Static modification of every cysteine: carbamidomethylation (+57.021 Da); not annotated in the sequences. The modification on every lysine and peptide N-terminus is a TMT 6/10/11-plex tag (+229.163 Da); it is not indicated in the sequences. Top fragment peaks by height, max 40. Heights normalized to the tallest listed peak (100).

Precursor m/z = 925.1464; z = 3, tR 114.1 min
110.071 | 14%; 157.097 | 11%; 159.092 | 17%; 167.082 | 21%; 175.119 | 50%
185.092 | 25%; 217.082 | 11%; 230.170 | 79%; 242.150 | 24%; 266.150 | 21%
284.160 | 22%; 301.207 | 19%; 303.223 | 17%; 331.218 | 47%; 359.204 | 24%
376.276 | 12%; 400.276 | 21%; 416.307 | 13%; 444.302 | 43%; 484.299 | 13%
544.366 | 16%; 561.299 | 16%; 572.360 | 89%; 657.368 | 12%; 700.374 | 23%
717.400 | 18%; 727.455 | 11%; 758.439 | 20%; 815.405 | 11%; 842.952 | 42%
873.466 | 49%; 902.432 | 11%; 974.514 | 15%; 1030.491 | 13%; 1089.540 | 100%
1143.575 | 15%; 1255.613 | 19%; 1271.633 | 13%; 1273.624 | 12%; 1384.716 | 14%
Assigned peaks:
  175.119 y1
  717.400 y6
  359.204 y6++
  842.952 y15++
  331.218 b1
  444.302 b2
  572.360 b3
  758.439 b4
  873.466 b5
  974.514 b6
  1089.540 b7
  1273.624 b9
  484.299 y4-NH3
  700.374 y6-NH3
  815.405 y7-NH3
  902.432 y8-NH3
  1030.491 y9-NH3
  1143.575 y10-NH3
  1271.633 y11-NH3
  1384.716 y12-NH3
  1255.613 b9-H2O
  303.223 a1
  416.307 a2
  544.366 a3
  157.097 int(PS-CO)
  167.082 int(PS-H2O)
  185.092 int(PS)
  217.082 int(DT)
  242.150 int(LQ)
  266.150 int(PSV-H2O)
  284.160 int(PSV)
  159.092 imm(W)
  230.170 cleaved tag
Sequence: TLQWDTDPSVLQLQSDSELGRR, highly likely, 90%
Precursor error: -2.6 ppm
Bond coverage: 10 of 21
Species: Mus musculus

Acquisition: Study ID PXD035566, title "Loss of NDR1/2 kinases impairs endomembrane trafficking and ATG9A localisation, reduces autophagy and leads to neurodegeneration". Sample source (organism): Mus musculus. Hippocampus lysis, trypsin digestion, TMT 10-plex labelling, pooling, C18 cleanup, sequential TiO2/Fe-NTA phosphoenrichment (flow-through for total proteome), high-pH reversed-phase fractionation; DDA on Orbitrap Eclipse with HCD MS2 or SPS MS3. Conditions of this sample: strain: C57BL/6J background; material: hippocampus; time: postnatal day 20; extract: total proteome (phospho-enrichment flow-through), high-pH reversed-phase fraction; tmt mix: 5 control and 5 Ndr1/2 double knockout hippocampi; fraction: high-pH fraction 4. The digestion used trypsin. The fragmentation method was HCD, and the measurements were made on Orbitrap Eclipse.